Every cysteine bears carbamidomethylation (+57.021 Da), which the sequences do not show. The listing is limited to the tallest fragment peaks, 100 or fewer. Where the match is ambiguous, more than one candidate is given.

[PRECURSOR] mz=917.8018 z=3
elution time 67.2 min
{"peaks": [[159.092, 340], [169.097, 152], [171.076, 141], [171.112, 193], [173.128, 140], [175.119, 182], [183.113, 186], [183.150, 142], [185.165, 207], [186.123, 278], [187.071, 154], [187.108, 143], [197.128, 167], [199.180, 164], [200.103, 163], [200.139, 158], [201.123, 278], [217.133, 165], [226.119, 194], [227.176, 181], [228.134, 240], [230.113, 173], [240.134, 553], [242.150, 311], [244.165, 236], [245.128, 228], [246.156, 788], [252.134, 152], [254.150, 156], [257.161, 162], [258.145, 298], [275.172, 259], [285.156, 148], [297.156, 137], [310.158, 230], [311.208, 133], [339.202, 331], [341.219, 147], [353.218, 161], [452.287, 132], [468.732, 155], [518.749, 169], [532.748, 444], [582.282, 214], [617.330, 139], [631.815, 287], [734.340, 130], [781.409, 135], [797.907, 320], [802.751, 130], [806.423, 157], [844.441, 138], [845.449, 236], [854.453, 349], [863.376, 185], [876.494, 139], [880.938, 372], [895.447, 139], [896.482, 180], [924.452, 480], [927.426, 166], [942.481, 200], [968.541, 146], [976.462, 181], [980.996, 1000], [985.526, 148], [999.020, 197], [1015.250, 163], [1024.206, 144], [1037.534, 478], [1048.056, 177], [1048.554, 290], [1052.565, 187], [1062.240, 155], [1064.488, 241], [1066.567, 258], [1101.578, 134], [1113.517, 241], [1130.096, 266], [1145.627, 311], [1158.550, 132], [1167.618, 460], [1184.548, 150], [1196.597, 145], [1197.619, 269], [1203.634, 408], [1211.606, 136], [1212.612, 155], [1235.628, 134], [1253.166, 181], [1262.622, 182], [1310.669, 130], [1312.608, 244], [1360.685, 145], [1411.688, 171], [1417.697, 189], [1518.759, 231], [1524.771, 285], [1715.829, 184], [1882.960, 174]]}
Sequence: GSLCPAAVLATSVLVQAHLEDQEGSAK
Probability correct: 99%
Next best: none in contention
Modifications: only the fixed ones
Elemental formula: C117H195N33O41S
Monoisotopic mass: 2750.3909 Da
Error: -2.7 ppm
Intensity explained: 19%
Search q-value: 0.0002
Protein's organism: Drosophila melanogaster
Neutral mass: 2750.384 Da
Peak labels:
240.134 b3-H2O
1167.618 y23^2+
258.145 b3
1048.554 y20^2+ M+1
1524.771 y14
201.123 y2-NH3
1312.608 y12
1113.517 y10
310.158 y6^2+
863.376 y8
976.462 y9
1048.056 y20^2+
1882.960 y18
1411.688 y13
200.139 y2-H2O
1184.548 y11
734.340 y7

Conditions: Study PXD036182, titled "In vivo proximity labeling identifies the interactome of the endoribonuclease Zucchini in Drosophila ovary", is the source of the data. The sample material stems from Drosophila melanogaster. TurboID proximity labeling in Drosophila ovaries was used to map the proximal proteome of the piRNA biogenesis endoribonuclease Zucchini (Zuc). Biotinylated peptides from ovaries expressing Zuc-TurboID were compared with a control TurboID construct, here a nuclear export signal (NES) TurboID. The sample: material: ovary; genotype: transgenic Zucchini-TurboID; treatment: bait: Zucchini-TurboID; extract: streptavidin-enriched biotinylated peptides. The protein sample was treated with trypsin for digestion. Fragmentation was carried out by HCD, with Orbitrap Eclipse as the instrument.